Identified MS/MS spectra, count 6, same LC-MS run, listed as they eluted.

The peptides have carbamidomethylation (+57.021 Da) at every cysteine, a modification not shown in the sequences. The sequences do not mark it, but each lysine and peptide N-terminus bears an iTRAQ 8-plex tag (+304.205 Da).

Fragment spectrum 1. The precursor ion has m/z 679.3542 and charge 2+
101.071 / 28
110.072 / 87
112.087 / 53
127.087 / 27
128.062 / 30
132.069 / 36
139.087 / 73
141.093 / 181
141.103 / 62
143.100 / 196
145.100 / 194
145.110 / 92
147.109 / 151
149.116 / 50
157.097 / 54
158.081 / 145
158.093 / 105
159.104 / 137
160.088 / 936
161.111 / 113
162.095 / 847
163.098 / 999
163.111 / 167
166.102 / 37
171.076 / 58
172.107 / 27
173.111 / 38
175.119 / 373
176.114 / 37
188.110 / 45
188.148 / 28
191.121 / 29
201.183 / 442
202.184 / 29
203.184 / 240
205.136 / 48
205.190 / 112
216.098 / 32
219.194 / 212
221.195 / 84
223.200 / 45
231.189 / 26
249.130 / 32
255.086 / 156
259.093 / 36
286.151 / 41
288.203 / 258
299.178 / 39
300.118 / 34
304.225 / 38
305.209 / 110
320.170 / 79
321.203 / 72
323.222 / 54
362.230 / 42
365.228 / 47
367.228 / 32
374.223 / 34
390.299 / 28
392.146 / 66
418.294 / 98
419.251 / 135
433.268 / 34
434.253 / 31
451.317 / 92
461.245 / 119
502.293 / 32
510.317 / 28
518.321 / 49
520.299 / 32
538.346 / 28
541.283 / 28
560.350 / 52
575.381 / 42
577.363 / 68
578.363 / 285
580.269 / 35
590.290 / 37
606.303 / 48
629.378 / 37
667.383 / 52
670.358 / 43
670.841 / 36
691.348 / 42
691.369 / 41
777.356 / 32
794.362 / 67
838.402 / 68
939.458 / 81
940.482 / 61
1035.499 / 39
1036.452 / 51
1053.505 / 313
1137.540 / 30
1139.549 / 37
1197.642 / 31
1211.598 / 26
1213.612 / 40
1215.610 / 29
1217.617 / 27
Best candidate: NTFTESAGAR
Confidence in the match: fairly confident, 90%
Alternatives: none close
Explained intensity: 12%; From protein: Collagen alpha-1(XII) chain (COL12A1, Q99715); Organism: Homo sapiens; Measured neutral mass: 1356.694 Da
Interpreted peaks:
- y1, 175.119
- y5, 461.245
- y6, 590.290
- y7, 691.348
- y8, 838.402
- y9, 939.458
- b1, 419.251
- b2, 520.299
- b3, 667.383
- y1-NH3, 158.093
- y3-NH3, 286.151
- b2-H2O, 502.293
- parent-H2O++, 670.358
- parent-NH3++, 670.841
- R-NH3 immonium, 112.087

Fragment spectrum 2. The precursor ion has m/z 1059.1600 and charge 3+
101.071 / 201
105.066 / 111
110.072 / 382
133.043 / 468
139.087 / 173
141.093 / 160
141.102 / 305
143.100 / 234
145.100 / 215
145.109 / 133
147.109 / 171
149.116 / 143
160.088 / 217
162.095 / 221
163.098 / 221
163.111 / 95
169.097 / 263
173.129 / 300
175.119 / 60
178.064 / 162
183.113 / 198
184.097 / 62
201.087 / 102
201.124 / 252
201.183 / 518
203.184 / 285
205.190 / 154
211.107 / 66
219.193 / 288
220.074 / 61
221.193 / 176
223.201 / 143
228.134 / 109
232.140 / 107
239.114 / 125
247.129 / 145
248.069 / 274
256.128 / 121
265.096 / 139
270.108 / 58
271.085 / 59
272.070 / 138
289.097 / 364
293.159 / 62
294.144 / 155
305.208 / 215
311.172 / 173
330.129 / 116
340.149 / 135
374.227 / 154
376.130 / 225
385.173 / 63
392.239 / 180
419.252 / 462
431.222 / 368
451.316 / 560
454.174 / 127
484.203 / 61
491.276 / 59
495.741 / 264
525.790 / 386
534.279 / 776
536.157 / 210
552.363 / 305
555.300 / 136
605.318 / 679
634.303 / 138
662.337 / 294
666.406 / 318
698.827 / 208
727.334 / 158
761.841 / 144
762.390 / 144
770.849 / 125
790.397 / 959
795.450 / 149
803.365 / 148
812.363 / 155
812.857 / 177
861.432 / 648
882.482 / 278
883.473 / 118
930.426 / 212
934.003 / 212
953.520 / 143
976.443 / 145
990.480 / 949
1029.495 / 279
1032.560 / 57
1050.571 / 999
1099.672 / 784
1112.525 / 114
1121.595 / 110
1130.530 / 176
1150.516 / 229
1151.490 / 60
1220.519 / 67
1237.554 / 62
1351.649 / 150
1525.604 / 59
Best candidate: NDAGQAECSCQVTVDDAPASENTK
Confidence in the match: confident, 99%
Alternatives: none close
Explained intensity: 44%; From protein: Myosin light chain kinase, smooth muscle (MYLK, Q15746); Organism: Homo sapiens; Measured neutral mass: 3174.458 Da
Interpreted peaks:
- y1, 451.316
- y2, 552.363
- y3, 666.406
- y4, 795.450
- y5, 882.482
- y6, 953.520
- y7, 1050.571
- y7++, 525.790
- y8, 1121.595
- y10, 1351.649
- b1, 419.252
- b2, 534.279
- b3, 605.318
- b4, 662.337
- b5, 790.397
- b6, 861.432
- b7, 990.480
- b8, 1150.516
- b9, 1237.554
- b11, 1525.604
- y7-H2O, 1032.560
- b9-NH3, 1220.519
- internal PAS, 256.128
- internal VDD, 330.129
- internal SCQ, 376.130
- internal PASE, 385.173
- internal CSCQ, 536.157
- Q immonium, 101.071
- C(cam) immonium, 133.043

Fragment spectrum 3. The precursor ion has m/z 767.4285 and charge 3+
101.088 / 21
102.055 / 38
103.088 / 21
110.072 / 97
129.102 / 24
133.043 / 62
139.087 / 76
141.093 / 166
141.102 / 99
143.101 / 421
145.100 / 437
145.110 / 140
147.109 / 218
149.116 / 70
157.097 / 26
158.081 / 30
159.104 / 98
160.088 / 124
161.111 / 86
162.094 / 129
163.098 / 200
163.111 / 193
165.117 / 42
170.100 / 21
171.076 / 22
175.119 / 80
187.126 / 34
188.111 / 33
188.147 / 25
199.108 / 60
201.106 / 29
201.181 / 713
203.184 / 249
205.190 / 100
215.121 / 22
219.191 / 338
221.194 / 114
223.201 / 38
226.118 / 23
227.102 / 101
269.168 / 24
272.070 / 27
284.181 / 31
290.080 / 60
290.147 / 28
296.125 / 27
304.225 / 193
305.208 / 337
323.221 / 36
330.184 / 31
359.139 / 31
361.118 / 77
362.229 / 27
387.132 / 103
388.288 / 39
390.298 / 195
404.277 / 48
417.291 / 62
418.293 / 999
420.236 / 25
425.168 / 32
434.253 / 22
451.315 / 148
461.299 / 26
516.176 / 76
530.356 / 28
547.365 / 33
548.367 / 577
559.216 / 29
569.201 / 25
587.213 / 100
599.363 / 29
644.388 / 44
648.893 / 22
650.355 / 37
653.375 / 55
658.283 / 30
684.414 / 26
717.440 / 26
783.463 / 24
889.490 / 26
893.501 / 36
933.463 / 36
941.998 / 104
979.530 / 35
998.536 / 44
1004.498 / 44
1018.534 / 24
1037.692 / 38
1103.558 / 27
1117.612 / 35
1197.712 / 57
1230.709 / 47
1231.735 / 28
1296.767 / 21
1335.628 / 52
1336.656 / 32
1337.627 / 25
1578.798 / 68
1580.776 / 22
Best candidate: LPECEAVCGKPK
Confidence in the match: confident, 99%
Alternatives: none close
Explained intensity: 34%; Measured neutral mass: 2299.264 Da
Interpreted peaks:
- y1, 451.315
- y2, 548.367
- y4, 1037.692
- y5, 1197.712
- y5++, 599.363
- y6, 1296.767
- y6++, 648.893
- y7++, 684.414
- y11++, 941.998
- b1, 418.293
- b3, 644.388
- b5, 933.463
- b6, 1004.498
- b7, 1103.558
- y2-H2O, 530.356
- a1, 390.298
- internal CEA, 361.118
- internal PEC, 387.132
- internal PECE, 516.176
- internal PECEA, 587.213
- internal CGK, 650.355
- E immonium, 102.055
- C(cam) immonium, 133.043
- whole tag, 305.208

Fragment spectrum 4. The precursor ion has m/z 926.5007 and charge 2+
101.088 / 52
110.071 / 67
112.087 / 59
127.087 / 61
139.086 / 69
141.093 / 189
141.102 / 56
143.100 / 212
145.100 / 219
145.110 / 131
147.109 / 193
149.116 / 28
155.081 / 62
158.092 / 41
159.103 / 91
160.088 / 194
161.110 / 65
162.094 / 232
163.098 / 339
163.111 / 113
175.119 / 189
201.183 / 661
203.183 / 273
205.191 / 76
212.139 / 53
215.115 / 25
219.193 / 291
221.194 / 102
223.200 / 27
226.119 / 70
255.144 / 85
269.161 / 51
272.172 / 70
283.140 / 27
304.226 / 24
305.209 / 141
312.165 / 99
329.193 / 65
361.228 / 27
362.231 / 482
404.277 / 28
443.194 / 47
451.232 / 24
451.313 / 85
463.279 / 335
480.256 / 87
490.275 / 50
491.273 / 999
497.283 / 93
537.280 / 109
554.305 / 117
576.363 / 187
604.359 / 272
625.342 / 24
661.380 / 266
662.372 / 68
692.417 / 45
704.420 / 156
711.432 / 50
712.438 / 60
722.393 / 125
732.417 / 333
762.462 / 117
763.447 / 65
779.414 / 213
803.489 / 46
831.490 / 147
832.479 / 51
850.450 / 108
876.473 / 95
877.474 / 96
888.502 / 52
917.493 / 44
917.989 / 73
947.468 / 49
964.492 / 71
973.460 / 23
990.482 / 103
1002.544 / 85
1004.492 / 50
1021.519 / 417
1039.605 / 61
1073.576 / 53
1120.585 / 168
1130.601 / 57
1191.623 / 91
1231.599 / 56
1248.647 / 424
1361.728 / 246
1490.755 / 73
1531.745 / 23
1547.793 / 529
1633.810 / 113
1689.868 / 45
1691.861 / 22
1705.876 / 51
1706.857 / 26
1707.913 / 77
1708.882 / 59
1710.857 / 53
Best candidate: GEIGAVGNAGPAGPAGPR
Confidence in the match: confident, 99%
Alternatives: none close
Explained intensity: 54%; From protein: Collagen alpha-2(I) chain (COL1A2, P08123); Organism: Homo sapiens; Measured neutral mass: 1850.987 Da
Interpreted peaks:
- y1, 175.119
- y2, 272.172
- y3, 329.193
- y5, 497.283
- y6, 554.305
- y7, 625.342
- y8, 722.393
- y9, 779.414
- y10, 850.450
- y11, 964.492
- y12, 1021.519
- y13, 1120.585
- y14, 1191.623
- y15, 1248.647
- y16, 1361.728
- y17, 1490.755
- b1, 362.231
- b2, 491.273
- b3, 604.359
- b4, 661.380
- b5, 732.417
- b6, 831.490
- b7, 888.502
- b8, 1002.544
- b9, 1073.576
- b10, 1130.601
- y1-NH3, 158.092
- y2-NH3, 255.144
- y3-NH3, 312.165
- y5-NH3, 480.256
- y6-NH3, 537.280
- y11-NH3, 947.468
- y12-NH3, 1004.492
- y15-NH3, 1231.599
- a2, 463.279
- a3, 576.363
- a5, 704.420
- a6, 803.489
- parent-H2O++, 917.493
- parent-NH3++, 917.989
- internal GP-CO, 127.087
- internal GP, 155.081
- internal AGP, 226.119
- internal GPAG, 283.140
- internal PAGPAG, 451.232
- R-NH3 immonium, 112.087

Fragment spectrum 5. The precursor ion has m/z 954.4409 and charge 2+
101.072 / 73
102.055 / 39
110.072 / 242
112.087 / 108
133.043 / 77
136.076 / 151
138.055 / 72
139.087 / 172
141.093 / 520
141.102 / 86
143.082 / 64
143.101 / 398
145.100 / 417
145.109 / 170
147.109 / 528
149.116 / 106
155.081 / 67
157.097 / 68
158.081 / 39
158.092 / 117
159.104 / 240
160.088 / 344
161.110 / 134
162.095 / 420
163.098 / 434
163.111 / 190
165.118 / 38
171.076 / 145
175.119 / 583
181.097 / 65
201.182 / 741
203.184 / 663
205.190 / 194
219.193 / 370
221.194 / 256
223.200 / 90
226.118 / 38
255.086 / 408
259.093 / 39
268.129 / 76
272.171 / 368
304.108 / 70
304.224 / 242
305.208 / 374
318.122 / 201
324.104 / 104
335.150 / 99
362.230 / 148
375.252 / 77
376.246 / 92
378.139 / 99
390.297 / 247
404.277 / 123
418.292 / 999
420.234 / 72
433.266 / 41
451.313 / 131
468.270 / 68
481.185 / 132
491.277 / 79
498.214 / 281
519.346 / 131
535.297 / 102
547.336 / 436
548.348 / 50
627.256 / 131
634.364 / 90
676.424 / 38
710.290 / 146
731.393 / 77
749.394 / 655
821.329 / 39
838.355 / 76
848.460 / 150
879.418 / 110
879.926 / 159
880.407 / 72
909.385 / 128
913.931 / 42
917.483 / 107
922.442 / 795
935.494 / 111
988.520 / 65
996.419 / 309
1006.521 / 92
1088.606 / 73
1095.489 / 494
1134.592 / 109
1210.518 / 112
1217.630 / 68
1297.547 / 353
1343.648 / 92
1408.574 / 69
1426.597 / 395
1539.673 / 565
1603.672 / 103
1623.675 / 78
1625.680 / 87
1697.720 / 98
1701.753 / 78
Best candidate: LESDVSAQM(+15.99)EYCR
Confidence in the match: confident, 99%
Alternatives: none close
Explained intensity: 40%; From protein: Fibrinogen beta chain (FGB, P02675); Organism: Homo sapiens; Measured neutral mass: 1906.867 Da
Interpreted peaks:
- y1, 175.119
- y2, 335.150
- y3, 498.214
- y4, 627.256
- b1, 418.292
- b2, 547.336
- b3, 634.364
- b4, 749.394
- b5, 848.460
- b6, 935.494
- b7, 1006.521
- b8, 1134.592
- y1-NH3, 158.092
- y2-NH3, 318.122
- y3-NH3, 481.185
- y5-CH4SO, 710.290
- y7-CH4SO, 909.385
- y8-CH4SO, 996.419
- y9-CH4SO, 1095.489
- y11-CH4SO, 1297.547
- b4-H2O, 731.393
- b6-H2O, 917.483
- b7-H2O, 988.520
- b9-CH4SO, 1217.630
- a1, 390.297
- a2, 519.346
- parent-CH4SO++, 922.442
- Q immonium, 101.072
- E immonium, 102.055
- R-NH3 immonium, 112.087
- C(cam) immonium, 133.043
- Y immonium, 136.076
- whole tag, 305.208

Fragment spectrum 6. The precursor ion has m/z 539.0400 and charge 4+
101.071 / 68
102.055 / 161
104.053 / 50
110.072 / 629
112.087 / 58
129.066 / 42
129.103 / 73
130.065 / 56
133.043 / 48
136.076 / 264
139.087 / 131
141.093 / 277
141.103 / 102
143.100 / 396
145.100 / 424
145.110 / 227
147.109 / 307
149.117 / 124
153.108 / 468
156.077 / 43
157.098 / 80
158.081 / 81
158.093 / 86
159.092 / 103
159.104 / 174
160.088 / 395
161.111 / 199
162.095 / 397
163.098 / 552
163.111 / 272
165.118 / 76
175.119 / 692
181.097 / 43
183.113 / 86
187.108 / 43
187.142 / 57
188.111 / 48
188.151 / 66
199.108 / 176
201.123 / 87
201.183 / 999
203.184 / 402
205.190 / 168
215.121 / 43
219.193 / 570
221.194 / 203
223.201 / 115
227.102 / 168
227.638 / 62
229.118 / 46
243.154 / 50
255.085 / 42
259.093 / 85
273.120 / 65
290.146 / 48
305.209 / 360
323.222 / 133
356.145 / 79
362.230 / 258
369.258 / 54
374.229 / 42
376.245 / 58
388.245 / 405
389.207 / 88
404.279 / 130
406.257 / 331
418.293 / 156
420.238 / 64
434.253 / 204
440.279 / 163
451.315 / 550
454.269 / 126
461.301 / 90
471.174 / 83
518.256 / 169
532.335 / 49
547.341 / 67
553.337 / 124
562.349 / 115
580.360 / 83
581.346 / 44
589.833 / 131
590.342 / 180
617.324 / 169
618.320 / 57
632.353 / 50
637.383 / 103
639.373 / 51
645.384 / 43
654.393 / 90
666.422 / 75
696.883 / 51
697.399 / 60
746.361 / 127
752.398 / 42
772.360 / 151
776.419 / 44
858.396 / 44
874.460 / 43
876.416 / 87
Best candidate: TPEEDVKEVEVDR
Confidence in the match: fairly confident, 90%
Alternatives: none close
Explained intensity: 17%; From protein: Collagen alpha-1(XII) chain (COL12A1, Q99715); Organism: Homo sapiens; Measured neutral mass: 2152.131 Da
Interpreted peaks:
- y1, 175.119
- y2, 290.146
- y3, 389.207
- y4, 518.256
- y5, 617.324
- y6, 746.361
- y7++, 589.833
- y8++, 639.373
- y9++, 696.883
- y12++, 874.460
- b1, 406.257
- b3, 632.353
- b5, 876.416
- y1-NH3, 158.093
- y2-NH3, 273.120
- y10-H2O++, 752.398
- E immonium, 102.055
- R-NH3 immonium, 112.087
- whole tag, 305.209

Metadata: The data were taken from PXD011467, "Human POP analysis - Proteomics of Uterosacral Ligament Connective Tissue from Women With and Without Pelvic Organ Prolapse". The material is from Homo sapiens. The sample: material: uterosacral ligament connective tissue. The digesting enzyme was trypsin. Tandem mass spectra were obtained on Q Exactive.